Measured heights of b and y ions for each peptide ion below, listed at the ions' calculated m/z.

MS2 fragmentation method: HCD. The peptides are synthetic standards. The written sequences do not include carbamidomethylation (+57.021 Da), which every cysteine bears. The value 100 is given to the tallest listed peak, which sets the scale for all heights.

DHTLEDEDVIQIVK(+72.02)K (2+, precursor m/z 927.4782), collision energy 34
(147.11, 24)[y1]  (253.09, 100)[b2]  (347.23, 55)[y2]  (354.14, 41)[b3]  (446.30, 21)[y3]
(467.22, 10)[b4]  (596.27, 12)[b5]  (687.44, 10)[y5]  (800.52, 6)[y6]  (955.36, 16)[b8]
(1054.43, 27)[b9]  (1167.52, 21)[b10]  (1258.69, 13)[y10]  (1295.57, 12)[b11]  (1387.73, 12)[y11]
(1601.86, 8)[y13]

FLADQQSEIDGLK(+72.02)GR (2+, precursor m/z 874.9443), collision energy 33
(175.12, 15)[y1]  (232.14, 29)[y2]  (261.16, 59)[b2]  (332.20, 11)[b3]  (432.26, 28)[y3]
(447.22, 12)[b4]  (545.34, 5)[y4]  (575.28, 6)[b5]  (602.36, 84)[y5]  (703.34, 3)[b6]
(717.39, 54)[y6]  (790.37, 1)[b7]  (830.47, 40)[y7]  (919.42, 3)[b8]  (959.52, 33)[y8]
(1046.55, 100)[y9]  (1147.53, 1)[b10]  (1174.61, 39)[y10]  (1302.66, 20)[y11]  (1317.63, 1)[b12]
(1417.69, 28)[y12]  (1488.73, 30)[y13]  (1601.81, 1)[y14]

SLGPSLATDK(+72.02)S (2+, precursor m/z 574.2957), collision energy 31
(106.05, 83)[y1]  (201.12, 100)[b2]  (258.14, 40)[b3]  (306.17, 97)[y2]  (355.20, 18)[b4]
(421.19, 36)[y3]  (442.23, 18)[b5]  (474.24, 3)[y9++]  (522.24, 24)[y4]  (555.31, 15)[b6]
(593.28, 20)[y5]  (626.35, 14)[b7]  (727.40, 8)[b8]  (793.39, 2)[y7]  (842.43, 27)[b9]
(890.45, 3)[y8]  (947.47, 7)[y9]  (1042.54, 7)[b10]

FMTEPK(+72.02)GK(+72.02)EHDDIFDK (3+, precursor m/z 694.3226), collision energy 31
(147.11, 27)[y1]  (262.14, 19)[y2]  (279.12, 27)[b2]  (380.16, 12)[b3]  (403.69, 1)[b6++]
(409.21, 23)[y3]  (432.20, 4)[b7++]  (445.21, 3)[y7++]  (509.21, 1)[b4]  (522.29, 10)[y4]
(532.26, 1)[b8++]  (609.79, 1)[y9++]  (637.32, 6)[y5]  (638.30, 13)[y10++]  (722.82, 3)[b11++]
(738.35, 8)[y11++]  (752.35, 3)[y6]  (786.88, 100)[y12++]  (806.38, 1)[b6]  (851.40, 2)[y13++]
(863.40, 1)[b7]  (889.41, 6)[y7]  (901.93, 15)[y14++]  (967.93, 2)[b15++]  (1018.45, 4)[y8]
(1063.51, 1)[b8]  (1275.59, 14)[y10]  (1329.61, 1)[b10]  (1475.70, 2)[y11]  (1572.75, 3)[y12]

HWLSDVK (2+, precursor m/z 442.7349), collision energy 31
(147.11, 69)[y1]  (224.62, 1)[y4++]  (246.18, 100)[y2]  (324.15, 50)[b2]  (374.21, 2)[y6++]
(437.23, 10)[b3]  (448.24, 13)[y4]  (524.26, 4)[b4]  (561.32, 21)[y5]  (639.29, 59)[b5]
(738.36, 4)[b6]  (747.40, 29)[y6]

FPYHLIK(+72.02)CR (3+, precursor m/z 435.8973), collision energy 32
(175.12, 100)[y1]  (245.13, 14)[b2]  (273.13, 26)[b4++]  (545.25, 23)[b4]  (658.33, 7)[b5]
(771.42, 11)[b6]

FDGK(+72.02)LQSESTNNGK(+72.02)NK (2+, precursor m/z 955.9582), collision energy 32
(147.11, 7)[y1]  (261.16, 22)[y2]  (263.10, 35)[b2]  (461.27, 8)[y3]  (518.29, 47)[y4]
(520.24, 61)[b4]  (632.34, 17)[y5]  (633.32, 16)[b5]  (746.38, 17)[y6]  (761.38, 4)[b6]
(796.40, 2)[y13++]  (824.91, 6)[y14++]  (847.43, 21)[y7]  (848.41, 10)[b7]  (882.42, 3)[y15++]
(934.46, 67)[y8]  (977.46, 2)[b8]  (1063.50, 41)[y9]  (1064.49, 10)[b9]  (1150.53, 100)[y10]
(1278.59, 66)[y11]  (1279.58, 31)[b11]  (1391.68, 52)[y12]

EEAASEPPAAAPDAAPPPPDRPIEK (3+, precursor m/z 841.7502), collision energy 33
(147.11, 3)[y1]  (259.09, 17)[b2]  (330.13, 15)[b3]  (401.17, 4)[b4]  (476.27, 9)[y8++]
(488.20, 3)[b5]  (524.79, 11)[y9++]  (573.32, 30)[y10++]  (617.24, 2)[b6]  (642.39, 7)[y5]
(750.40, 4)[y14++]  (854.47, 5)[y7]  (905.48, 9)[y18++]  (951.53, 16)[y8]  (953.42, 3)[b10]
(954.00, 100)[y19++]  (1018.53, 3)[y20++]  (1024.46, 3)[b11]  (1048.58, 19)[y9]  (1097.56, 2)[y22++]
(1145.63, 63)[y10]  (1216.67, 7)[y11]  (1287.71, 8)[y12]  (1499.79, 30)[y14]  (1570.82, 7)[y15]
(1641.86, 2)[y16]  (1712.90, 2)[y17]  (1809.95, 2)[y18]

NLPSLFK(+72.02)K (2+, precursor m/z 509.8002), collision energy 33
(147.11, 5)[y1]  (228.13, 15)[b2]  (325.19, 2)[b3]  (347.23, 29)[y2]  (396.24, 54)[y6++]
(452.78, 1)[y7++]  (494.30, 23)[y3]  (607.38, 17)[y4]  (694.41, 37)[y5]  (791.47, 100)[y6]

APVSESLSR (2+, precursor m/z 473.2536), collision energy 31
(169.10, 54)[b2]  (175.12, 65)[y1]  (262.15, 6)[y2]  (268.17, 12)[b3]  (339.67, 2)[y6++]
(375.24, 6)[y3]  (437.74, 49)[y8++]  (462.27, 31)[y4]  (484.24, 33)[b5]  (571.27, 1)[b6]
(591.31, 15)[y5]  (678.34, 100)[y6]  (684.36, 1)[b7]  (777.41, 47)[y7]  (874.46, 4)[y8]